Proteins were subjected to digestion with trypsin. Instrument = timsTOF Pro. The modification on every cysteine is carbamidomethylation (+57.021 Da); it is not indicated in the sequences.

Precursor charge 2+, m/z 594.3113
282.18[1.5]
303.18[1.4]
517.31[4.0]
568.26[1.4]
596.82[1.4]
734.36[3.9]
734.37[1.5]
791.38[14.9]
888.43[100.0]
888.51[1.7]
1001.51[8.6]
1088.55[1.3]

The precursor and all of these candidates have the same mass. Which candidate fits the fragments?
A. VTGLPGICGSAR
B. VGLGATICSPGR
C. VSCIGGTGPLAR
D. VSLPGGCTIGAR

D = VSLPGGCTIGAR. Per candidate, the matched b and y ions number 1 for A, 1 for B, 2 for C and 7 for D.

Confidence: 99%
Fragment matches: 282.18 b3-H2O | 303.18 y3 | 517.31 y5 | 734.36 y7 | 791.38 y8 | 888.43 y9 | 1001.51 y10 | 1088.55 y11